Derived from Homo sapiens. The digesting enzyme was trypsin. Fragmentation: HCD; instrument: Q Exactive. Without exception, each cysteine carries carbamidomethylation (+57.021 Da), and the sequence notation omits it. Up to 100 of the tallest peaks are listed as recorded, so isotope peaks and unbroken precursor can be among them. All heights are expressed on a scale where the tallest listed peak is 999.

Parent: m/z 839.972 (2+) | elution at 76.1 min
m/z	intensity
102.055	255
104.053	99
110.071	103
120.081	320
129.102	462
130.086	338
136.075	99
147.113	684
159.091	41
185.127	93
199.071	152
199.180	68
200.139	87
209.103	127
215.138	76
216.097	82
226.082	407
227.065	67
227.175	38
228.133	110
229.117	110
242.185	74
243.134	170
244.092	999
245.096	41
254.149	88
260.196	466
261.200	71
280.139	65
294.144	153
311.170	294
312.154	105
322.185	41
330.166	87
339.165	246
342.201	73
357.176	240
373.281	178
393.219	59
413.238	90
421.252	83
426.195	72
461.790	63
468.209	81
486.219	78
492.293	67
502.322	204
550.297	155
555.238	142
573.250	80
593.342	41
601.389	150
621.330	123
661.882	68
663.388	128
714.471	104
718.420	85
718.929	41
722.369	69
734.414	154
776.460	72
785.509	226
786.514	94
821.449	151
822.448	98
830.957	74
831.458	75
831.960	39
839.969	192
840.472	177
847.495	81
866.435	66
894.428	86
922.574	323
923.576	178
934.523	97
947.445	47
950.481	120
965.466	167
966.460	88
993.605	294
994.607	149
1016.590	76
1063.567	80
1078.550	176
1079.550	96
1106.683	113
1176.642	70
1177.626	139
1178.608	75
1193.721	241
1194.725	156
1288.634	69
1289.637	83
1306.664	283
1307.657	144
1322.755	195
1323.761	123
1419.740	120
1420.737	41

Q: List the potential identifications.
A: ENIESLAHALVEIIK
Confidence: high, 99%

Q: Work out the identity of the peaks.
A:
| m/z | ion |
|---|---|
| 102.055 | a1 |
| 110.071 | H immonium |
| 129.102 | y1-H2O |
| 130.086 | y1-NH3 |
| 147.113 | y1 |
| 185.127 | int LA |
| 199.180 | int II-CO |
| 200.139 | int NI-CO |
| 209.103 | int AH |
| 215.138 | int IE-CO |
| 216.097 | a2 |
| 226.082 | b2-H2O |
| 227.065 | b2-NH3 |
| 227.175 | int II |
| 228.133 | int NI |
| 229.117 | int VE |
| 242.185 | y2-H2O |
| 243.134 | int IE |
| 244.092 | b2 |
| 245.096 | b2 isotope |
| 260.196 | y2 |
| 261.200 | y2 isotope |
| 280.139 | int AHA |
| 312.154 | int IES-H2O |
| 322.185 | int LAH |
| 330.166 | int IES |
| 339.165 | b3-H2O |
| 342.201 | int LVE |
| 357.176 | b3 |
| 373.281 | y3 |
| 413.238 | int ALVE |
| 421.252 | int HALV |
| 461.790 | y8++ |
| 468.209 | b4-H2O |
| 486.219 | b4 |
| 502.322 | y4 |
| 555.238 | b5-H2O |
| 573.250 | b5 |
| 601.389 | y5 |
| 661.882 | y12++ |
| 714.471 | y6 |
| 718.420 | y13++ |
| 785.509 | y7 |
| 786.514 | y7 isotope |
| 830.957 | precursor-H2O++ |
| 831.458 | precursor-H2O++ isotope |
| 831.960 | precursor-H2O++ 2nd isotope |
| 839.969 | precursor++ |
| 840.472 | precursor++ isotope |
| 866.435 | a8 |
| 894.428 | b8 |
| 922.574 | y8 |
| 923.576 | y8 isotope |
| 947.445 | b9-H2O |
| 965.466 | b9 |
| 993.605 | y9 |
| 994.607 | y9 isotope |
| 1078.550 | b10 |
| 1079.550 | b10 isotope |
| 1106.683 | y10 |
| 1177.626 | b11 |
| 1193.721 | y11 |
| 1194.725 | y11 isotope |
| 1288.634 | b12-H2O |
| 1289.637 | b12-NH3 |
| 1306.664 | b12 |
| 1307.657 | b12 isotope |
| 1322.755 | y12 |
| 1323.761 | y12 isotope |
| 1419.740 | b13 |
| 1420.737 | b13 isotope |

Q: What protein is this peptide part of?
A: DNA repair protein RAD50 (RAD50, Q92878), residues 1240 to 1254.